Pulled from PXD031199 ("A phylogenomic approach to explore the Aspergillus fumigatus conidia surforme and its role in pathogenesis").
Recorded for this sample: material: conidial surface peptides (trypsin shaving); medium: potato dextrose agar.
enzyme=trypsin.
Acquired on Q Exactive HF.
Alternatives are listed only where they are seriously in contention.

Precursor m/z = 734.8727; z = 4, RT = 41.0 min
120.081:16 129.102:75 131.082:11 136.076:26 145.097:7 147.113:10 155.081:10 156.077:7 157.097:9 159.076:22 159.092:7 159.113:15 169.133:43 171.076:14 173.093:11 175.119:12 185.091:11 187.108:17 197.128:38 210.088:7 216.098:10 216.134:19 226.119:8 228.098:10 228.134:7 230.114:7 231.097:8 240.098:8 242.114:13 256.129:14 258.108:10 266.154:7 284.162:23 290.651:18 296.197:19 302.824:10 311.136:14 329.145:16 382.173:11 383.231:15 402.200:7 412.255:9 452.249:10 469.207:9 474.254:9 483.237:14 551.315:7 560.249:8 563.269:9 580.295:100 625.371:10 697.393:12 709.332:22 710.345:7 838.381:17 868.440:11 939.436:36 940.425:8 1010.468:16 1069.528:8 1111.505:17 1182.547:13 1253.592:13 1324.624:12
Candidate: ASSTASPVVSSVQPVSKAAATATEEPGGHGR
Certainty: very likely, 90%
Elemental formula: C122H202N38O46
Theoretical neutral mass: 2935.4635 Da
Precursor error: -0.6 ppm
Explained intensity: 46%
Bonds covered: 13 of 30
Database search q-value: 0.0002
Neutral mass: 2935.462 Da
Residues the ladder does not order: A1-S2, S3-Q13, P14-K17, G27-G30
Fragment assignments: 580.295 -> y6; 939.436 -> y9; 284.162 -> int(SPV); 709.332 -> y7; 159.076 -> b2; 296.197 -> int(PVV); 290.651 -> y6++; 1111.505 -> y11; 838.381 -> y8; 329.145 -> b4-H2O; 1010.468 -> y10; 383.231 -> int(SPVV); 483.237 -> y5; 256.129 -> int(ASP); 1182.547 -> y12; 1253.592 -> y13; 1324.624 -> y14; 175.119 -> y1; 868.440 -> y18++; 131.082 -> a2; 228.098 -> b3-H2O; 563.269 -> y6-NH3; 412.255 -> int(PVSK); 402.200 -> int(SSVQ)